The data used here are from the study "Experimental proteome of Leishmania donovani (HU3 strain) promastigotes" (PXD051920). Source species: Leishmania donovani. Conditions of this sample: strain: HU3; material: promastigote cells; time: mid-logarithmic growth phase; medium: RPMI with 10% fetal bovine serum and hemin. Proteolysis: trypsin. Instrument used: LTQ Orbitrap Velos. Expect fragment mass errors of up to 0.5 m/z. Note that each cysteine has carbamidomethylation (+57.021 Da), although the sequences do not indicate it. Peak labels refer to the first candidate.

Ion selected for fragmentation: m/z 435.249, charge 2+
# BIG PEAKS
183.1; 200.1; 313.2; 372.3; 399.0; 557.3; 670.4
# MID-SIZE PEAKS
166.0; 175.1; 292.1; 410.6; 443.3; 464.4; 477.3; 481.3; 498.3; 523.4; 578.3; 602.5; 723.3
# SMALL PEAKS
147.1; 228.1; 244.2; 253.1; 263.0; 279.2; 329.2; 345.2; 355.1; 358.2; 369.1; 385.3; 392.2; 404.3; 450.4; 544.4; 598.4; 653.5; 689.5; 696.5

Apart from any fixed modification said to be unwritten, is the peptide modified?
None to report.

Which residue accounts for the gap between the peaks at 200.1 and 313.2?
Subtraction gives 113.1, which matches the residue mass of leucine or isoleucine (L/I) (113.1).

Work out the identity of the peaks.
147.1,y1 +K
372.3,y3 +PQ
443.3,y4 +A
557.3,y5 +N
279.2,y5²⁺
670.4,y6 +L
200.1,b2 +AQ
313.2,b3 +L
498.3,b5 +NA
723.3,b7 +PQ
355.1,y3-NH3
653.5,y6-NH3
183.1,b2-NH3
481.3,b5-NH3
578.3,b6-NH3

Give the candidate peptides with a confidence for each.
AQLNAPQK
Estimated probability: 99%
Close rivals: none

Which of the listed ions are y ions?
y1, y3, y4, y5 and y6.

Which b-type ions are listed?
b2, b3, b5 and b7.

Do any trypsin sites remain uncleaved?
No, none.